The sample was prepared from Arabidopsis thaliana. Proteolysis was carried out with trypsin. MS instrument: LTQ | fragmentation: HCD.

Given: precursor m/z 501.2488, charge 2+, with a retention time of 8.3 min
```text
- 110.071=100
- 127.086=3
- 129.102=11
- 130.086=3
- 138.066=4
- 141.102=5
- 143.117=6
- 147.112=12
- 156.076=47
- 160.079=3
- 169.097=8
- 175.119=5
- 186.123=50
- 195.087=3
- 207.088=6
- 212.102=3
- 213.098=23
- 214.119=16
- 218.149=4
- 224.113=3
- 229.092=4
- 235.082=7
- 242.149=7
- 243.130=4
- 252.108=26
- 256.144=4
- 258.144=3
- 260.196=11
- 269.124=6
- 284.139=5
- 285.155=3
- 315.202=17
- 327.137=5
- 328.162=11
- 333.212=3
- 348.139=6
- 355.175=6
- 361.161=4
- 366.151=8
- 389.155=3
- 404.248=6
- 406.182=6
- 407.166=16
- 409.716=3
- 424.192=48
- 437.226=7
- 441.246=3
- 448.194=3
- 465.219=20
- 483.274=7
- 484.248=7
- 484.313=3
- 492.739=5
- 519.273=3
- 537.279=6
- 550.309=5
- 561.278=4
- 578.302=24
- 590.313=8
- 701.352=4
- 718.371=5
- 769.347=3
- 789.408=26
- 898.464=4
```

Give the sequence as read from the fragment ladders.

Precursor (2+) at m/z 501.2488: neutral mass 1000.483 Da.

y ions: C-terminus first, starting mass water plus a proton (19.018):
y1 156.076: +137.058 = H
y2 213.098: +57.022 = G
y3 327.137: +114.039 = N
y4 424.192: +97.055 = P
y5 537.279: +113.087 = L/I
From the final y ion to the full peptide (MH+): 464.21 = a gap, left open

b-ion series, N-terminus onward, starting at 1.007 (a proton):
b2 252.108: +251.101 = a gap, perhaps H + N
b3 366.151: +114.043 = N
b4 465.219: +99.068 = V
b5 578.302: +113.083 = L/I

Result: (251.101 Da)NVLPNGH, incomplete where a mass is shown. Read L as L or I.

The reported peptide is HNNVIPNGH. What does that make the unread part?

Gap 251.101 -> HN (251.102)
The peptide's calculated mass is 1000.484 Da.

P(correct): 99%
Matched peaks: 156.076 y1 +H, 213.098 y2 +G, 327.137 y3 +N, 424.192 y4 +P, 537.279 y5 +I, 252.108 b2 +HN, 366.151 b3 +N, 465.219 b4 +V, 578.302 b5 +I, 138.066 y1-H2O, 195.087 y2-H2O, 406.182 y4-H2O, 407.166 y4-NH3, 235.082 b2-NH3, 348.139 b3-H2O, 448.194 b4-NH3, 561.278 b5-NH3, 224.113 a2, 437.226 a4, 550.309 a5, 492.739 p-NH3(2+), 186.123 int NV-CO, 212.102 int PN, 214.119 int NV, 229.092 int NN, 269.124 int PNG, 328.162 int NNV, 441.246 int NNVI, 110.071 immonium H